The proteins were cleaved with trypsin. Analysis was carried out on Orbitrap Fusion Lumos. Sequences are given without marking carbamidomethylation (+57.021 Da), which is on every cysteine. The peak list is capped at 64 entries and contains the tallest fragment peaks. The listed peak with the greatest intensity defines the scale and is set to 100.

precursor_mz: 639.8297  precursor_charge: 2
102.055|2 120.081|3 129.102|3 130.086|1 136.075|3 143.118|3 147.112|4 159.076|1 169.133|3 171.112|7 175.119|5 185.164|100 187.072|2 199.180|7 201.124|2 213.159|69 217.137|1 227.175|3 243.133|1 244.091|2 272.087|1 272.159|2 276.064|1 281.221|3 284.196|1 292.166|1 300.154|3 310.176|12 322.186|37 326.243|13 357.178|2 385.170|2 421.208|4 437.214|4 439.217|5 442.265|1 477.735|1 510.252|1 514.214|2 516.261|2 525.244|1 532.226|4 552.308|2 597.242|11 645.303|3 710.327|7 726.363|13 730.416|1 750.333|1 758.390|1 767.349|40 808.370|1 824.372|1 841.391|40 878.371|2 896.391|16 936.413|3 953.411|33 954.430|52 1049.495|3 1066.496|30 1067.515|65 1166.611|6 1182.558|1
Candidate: LVLGEGLCDFR
Posterior probability: 0.99
Modified residues: only the fixed ones | Formula: C56H91N15O17S | Calculated mass: 1277.6438 Da | Error: +0.8 ppm | Precursor neutral mass: 1277.645 Da | Order not fixed by the main ion series: L1-V2
Peaks accounted for: 185.164 a2, 213.159 b2, 767.349 y6, 322.186 y2, 953.411 y8, 1066.496 y9, 896.391 y7, 326.243 b3, 597.242 y4, 171.112 internal LG, 710.327 y5, 175.119 y1, 437.214 y3, 120.081 imm. F, 300.154 internal LGE, 143.118 internal LG-CO, 187.072 internal GE, 244.091 internal GEG, 102.055 imm. E, 357.178 internal LGEG, 276.064 internal CD, 159.076 internal GE-CO